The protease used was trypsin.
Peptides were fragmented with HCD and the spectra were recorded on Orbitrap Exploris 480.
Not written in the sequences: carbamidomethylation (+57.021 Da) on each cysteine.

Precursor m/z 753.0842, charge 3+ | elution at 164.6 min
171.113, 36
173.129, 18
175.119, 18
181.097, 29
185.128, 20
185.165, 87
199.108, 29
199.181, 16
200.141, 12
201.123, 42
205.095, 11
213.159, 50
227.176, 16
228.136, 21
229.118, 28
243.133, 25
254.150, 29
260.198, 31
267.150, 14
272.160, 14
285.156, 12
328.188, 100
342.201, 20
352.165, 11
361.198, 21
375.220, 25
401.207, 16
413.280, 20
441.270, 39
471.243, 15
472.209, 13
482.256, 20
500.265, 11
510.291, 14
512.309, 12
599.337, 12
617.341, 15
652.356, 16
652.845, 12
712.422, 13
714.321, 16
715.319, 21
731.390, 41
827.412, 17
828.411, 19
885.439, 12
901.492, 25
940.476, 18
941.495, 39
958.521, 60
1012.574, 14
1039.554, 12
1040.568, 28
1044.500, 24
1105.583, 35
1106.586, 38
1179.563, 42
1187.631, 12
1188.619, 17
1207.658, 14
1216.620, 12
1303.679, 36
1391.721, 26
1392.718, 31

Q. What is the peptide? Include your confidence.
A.
  LVDIIASLEPTFGGINLEDIK (99%)

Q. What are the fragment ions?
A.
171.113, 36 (internal GI)
173.129, 18 (internal SL-CO)
175.119, 18 (n/a)
181.097, 29 (internal PT-H2O)
185.128, 20 (internal IA)
185.165, 87 (a2+)
199.108, 29 (internal PT)
199.181, 16 (internal II-CO)
200.141, 12 (n/a)
201.123, 42 (internal SL)
205.095, 11 (internal FG)
213.159, 50 (b2+)
227.176, 16 (internal II)
228.136, 21 (n/a)
229.118, 28 (internal DI)
243.133, 25 (internal LE)
254.150, 29 (internal IAS-H2O)
260.198, 31 (y2+)
267.150, 14 (n/a)
272.160, 14 (internal IAS)
285.156, 12 (internal GIN)
328.188, 100 (b3+)
342.201, 20 (internal DII)
352.165, 11 (n/a)
361.198, 21 (n/a)
375.220, 25 (y3+)
401.207, 16 (n/a)
413.280, 20 (n/a)
441.270, 39 (b4+)
471.243, 15 (y9-NH3++)
472.209, 13 (n/a)
482.256, 20 (n/a)
500.265, 11 (n/a)
510.291, 14 (n/a)
512.309, 12 (n/a)
599.337, 12 (y5-H2O+)
617.341, 15 (y5+)
652.356, 16 (y12++)
652.845, 12 (n/a)
712.422, 13 (b7+)
714.321, 16 (n/a)
715.319, 21 (n/a)
731.390, 41 (y6+)
827.412, 17 (n/a)
828.411, 19 (n/a)
885.439, 12 (n/a)
901.492, 25 (y8+)
940.476, 18 (n/a)
941.495, 39 (y9-NH3+)
958.521, 60 (y9+)
1012.574, 14 (n/a)
1039.554, 12 (n/a)
1040.568, 28 (n/a)
1044.500, 24 (n/a)
1105.583, 35 (y10+)
1106.586, 38 (y10+ isotope)
1179.563, 42 (n/a)
1187.631, 12 (n/a)
1188.619, 17 (y11-H2O+)
1207.658, 14 (n/a)
1216.620, 12 (n/a)
1303.679, 36 (y12+)
1391.721, 26 (n/a)
1392.718, 31 (n/a)

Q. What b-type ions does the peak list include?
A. b2, b3, b4 and b7.

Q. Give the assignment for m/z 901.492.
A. Ion: y8+. m/z: 901.492. Corresponds to the last 8 residues (GINLEDIK), charge 1+.